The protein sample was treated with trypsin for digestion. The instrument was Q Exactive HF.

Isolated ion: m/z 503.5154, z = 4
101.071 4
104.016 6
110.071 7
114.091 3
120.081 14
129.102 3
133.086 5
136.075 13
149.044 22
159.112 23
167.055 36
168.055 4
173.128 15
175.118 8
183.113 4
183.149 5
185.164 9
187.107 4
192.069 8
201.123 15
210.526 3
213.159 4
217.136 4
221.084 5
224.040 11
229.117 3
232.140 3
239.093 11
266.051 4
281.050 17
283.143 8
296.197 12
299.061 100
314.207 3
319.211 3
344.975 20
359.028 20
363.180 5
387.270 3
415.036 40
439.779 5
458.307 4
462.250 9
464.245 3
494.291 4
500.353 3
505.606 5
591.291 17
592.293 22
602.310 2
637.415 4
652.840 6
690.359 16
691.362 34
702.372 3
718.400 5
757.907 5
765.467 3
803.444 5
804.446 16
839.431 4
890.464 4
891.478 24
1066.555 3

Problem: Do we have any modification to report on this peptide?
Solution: No, none.

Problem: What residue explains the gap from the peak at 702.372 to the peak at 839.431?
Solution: Measured gap 137.059 versus residue mass 137.059: a match to histidine (H).

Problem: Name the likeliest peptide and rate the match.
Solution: SVFYPLTHNLHEDGILR
Reliability: confident, 99%
Runners-up: none found

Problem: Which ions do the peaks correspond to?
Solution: y1 at 175.12; y4 at 458.31; y6 at 702.37; y7 at 839.43; y9 at 1066.56; y10^2 at 602.31; y11^2 at 652.84; y13^2 at 757.91; y13^3 at 505.61; b2 at 187.11; b8-18^2 at 464.25; a2 at 159.11; immonium H at 110.07; immonium F at 120.08; immonium Y at 136.08
Likely interfering peptide: ISIVEVMGR, 2+, precursor 502.28. Ions: b2 at 201.12; y2 at 232.14; b3 at 314.21; y3 at 363.18; y4 at 462.25; y5 at 591.29; y6 at 690.36; y7 at 803.44